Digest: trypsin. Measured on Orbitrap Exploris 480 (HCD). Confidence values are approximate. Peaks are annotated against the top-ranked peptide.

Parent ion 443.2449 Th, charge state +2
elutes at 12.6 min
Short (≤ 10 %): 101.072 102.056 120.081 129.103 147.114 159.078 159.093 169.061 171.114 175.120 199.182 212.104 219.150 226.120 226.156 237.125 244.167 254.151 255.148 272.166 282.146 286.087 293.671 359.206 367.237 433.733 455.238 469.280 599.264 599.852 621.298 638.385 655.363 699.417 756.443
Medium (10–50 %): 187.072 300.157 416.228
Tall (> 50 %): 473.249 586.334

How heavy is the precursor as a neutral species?
Applying (m/z − 1.00728) × 2 yields 884.475 Da.

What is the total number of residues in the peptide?
Number of residues: 9.

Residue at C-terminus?
Arginine (R)

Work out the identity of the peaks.
y1: 175.120
y3: 359.206
y4: 416.228
y5: 473.249
y6: 586.334
y6^2+: 293.671
y7: 699.417
y8: 756.443
b2: 187.072
b3: 300.157
y2-17: 255.148
y5-18: 455.238
b2-18: 169.061
b3-18: 282.146
a1: 102.056
a2: 159.078
a3: 272.166
internal GI: 171.114

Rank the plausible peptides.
{"EGIIGGSPR": "firm"}

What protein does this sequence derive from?
Fis family transcriptional regulator (C3Y92_08745, A0A4P6HQ31, Solidesulfovibrio carbinolicus), residues 136 to 144.

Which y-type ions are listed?
y1, y3, y4, y5, y6, y7 and y8.

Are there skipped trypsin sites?
None.

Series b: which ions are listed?
b2 and b3.